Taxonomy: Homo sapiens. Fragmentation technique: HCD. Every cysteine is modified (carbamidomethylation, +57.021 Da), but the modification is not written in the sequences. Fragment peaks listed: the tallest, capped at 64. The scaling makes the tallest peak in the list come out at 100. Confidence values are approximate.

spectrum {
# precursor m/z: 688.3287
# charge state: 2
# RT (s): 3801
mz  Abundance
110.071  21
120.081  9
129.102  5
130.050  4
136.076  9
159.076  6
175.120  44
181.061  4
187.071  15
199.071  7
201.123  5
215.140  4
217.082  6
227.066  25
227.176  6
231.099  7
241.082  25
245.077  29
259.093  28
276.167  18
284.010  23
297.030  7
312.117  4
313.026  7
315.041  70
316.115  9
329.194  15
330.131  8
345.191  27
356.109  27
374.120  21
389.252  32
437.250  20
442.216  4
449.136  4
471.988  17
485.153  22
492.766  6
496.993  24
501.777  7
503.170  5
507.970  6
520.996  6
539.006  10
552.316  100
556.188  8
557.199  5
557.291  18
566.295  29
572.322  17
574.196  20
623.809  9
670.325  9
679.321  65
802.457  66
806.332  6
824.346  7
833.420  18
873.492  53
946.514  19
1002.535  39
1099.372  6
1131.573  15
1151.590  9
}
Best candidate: EDEEALHYLTR [99%]
Modifications: none | Theoretical neutral mass: 1374.6416 Da | Share of listed intensity explained: 71% | Protein match: Protein SET (SET, Q01105) | Residues: 112-122 | Taxon: Homo sapiens | Measured neutral mass: 1374.643 Da | Order not shown by the fragments: none
Annotation: 552.316 (y4) | 802.457 (y6) | 679.321 (precursor-H2O(2+)) | 873.492 (y7) | 175.120 (y1) | 1002.535 (y8) | 389.252 (y3) | 245.077 (b2) | 566.295 (y9(2+)) | 259.093 (internal-EE) | 356.109 (b3-H2O) | 345.191 (y5(2+)) | 227.066 (b2-H2O) | 241.082 (internal-EE-H2O) | 485.153 (b4-H2O) | 110.071 (Imm-H) | 374.120 (b3) | 437.250 (y7(2+)) | 574.196 (b5) | 557.291 (y9-H2O(2+)) | 276.167 (y2) | 1131.573 (y9) | 623.809 (y10(2+)) | 136.076 (Imm-Y) | 556.188 (b5-H2O) | 330.131 (internal-EEA) | 501.777 (y8(2+)) | 231.099 (internal-EE-CO) | 824.346 (b7) | 492.766 (y8-H2O(2+)) | 806.332 (b7-H2O) | 217.082 (a2) | 503.170 (b4) | 215.140 (internal-LT) | 312.117 (internal-EEA-H2O)